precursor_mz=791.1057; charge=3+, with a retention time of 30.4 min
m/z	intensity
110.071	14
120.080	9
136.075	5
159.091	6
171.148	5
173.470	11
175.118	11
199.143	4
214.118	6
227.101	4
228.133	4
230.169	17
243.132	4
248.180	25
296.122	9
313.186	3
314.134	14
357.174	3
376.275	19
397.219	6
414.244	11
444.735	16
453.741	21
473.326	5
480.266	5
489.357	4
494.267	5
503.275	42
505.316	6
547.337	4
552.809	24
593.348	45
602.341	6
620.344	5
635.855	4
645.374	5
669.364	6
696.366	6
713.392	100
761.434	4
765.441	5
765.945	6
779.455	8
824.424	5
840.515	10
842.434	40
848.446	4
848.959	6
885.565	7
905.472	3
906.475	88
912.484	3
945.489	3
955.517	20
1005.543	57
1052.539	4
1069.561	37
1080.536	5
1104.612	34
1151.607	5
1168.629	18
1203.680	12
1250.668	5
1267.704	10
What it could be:
- [TMT6plex]-YSLPTDVVVVNLEPTTPAAR: 99%
Precursor error: -1.9 ppm; Share of listed intensity explained: 66%; Protein's organism: Chaetomium thermophilum; Neutral mass: 2370.295 Da
Fragment matches: 136.075 imm Y; 171.148 internal VV-CO; 175.118 y1; 199.143 internal VV; 214.118 internal VN; 227.101 internal EP; 228.133 internal NL; 230.169 intact tag; 243.132 internal LE; 296.122 internal PTD-H2O; 313.186 internal VVN; 314.134 internal PTD; 357.174 internal NLE; 397.219 y4-NH3; 414.244 y4; 480.266 b2; 593.348 b3; 696.366 y7-NH3; 713.392 y7; 824.424 y8-H2O; 842.434 y8; 906.475 b6; 955.517 y9; 1005.543 b7; 1052.539 y10-NH3; 1069.561 y10; 1104.612 b8; 1151.607 y11-NH3; 1168.629 y11; 1203.680 b9; 1250.668 y12-NH3; 1267.704 y12

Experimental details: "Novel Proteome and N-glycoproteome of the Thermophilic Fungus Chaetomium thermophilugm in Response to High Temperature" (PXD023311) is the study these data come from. The sample derives from Thermochaetoides thermophila. Recorded for this sample: strain: CGMCC 3.17990; material: mycelium; medium: CCM medium; time: 3 days growth; temperature: 30, 50 and 55 °C mixed in one TMT set; fraction: 8. Proteins were subjected to digestion with trypsin. Fragmentation was carried out by HCD, with Q Exactive Plus as the instrument.